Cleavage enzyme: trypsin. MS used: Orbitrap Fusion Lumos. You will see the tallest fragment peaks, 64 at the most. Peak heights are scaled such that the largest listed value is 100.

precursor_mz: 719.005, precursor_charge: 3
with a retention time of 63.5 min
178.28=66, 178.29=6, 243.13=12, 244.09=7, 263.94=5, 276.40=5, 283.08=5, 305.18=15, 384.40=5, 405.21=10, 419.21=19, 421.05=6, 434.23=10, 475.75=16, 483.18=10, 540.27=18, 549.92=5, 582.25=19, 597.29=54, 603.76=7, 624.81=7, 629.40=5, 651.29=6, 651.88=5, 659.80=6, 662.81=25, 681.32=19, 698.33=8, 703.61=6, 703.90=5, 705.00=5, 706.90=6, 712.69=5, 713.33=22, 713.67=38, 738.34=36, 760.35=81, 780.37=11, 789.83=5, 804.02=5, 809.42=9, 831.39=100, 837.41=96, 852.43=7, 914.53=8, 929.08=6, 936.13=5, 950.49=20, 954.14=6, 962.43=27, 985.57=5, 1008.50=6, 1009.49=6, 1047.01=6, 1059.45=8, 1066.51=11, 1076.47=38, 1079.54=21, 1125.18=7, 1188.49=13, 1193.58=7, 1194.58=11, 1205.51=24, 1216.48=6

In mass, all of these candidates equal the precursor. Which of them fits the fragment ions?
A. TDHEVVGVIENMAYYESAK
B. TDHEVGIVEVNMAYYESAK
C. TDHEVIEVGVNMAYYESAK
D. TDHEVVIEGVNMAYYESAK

Answer: A (TDHEVVGVIENMAYYESAK). b and y ions matched in the spectrum: 22 for A, 14 for B, 14 for C and 15 for D.

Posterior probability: 0.99
What each peak is:
* 243.13 = int(IE)
* 244.09 = int(EN)
* 305.18 = y3+
* 419.21 = b8++
* 434.23 = y4+
* 475.75 = b9++
* 483.18 = b4+
* 540.27 = b10++
* 582.25 = b5+
* 597.29 = y5+
* 651.29 = y11-NH3++
* 659.80 = y11++
* 662.81 = b12++
* 681.32 = b6+
* 698.33 = b13++
* 713.33 = precursor-NH3+++
* 713.67 = precursor-NH3+++ M+1
* 738.34 = b7+
* 760.35 = y6+
* 809.42 = a8+
* 831.39 = y7+
* 837.41 = b8+
* 950.49 = b9+
* 962.43 = y8+
* 1059.45 = y9-NH3+
* 1076.47 = y9+
* 1079.54 = b10+
* 1188.49 = y10-NH3+
* 1193.58 = b11+
* 1205.51 = y10+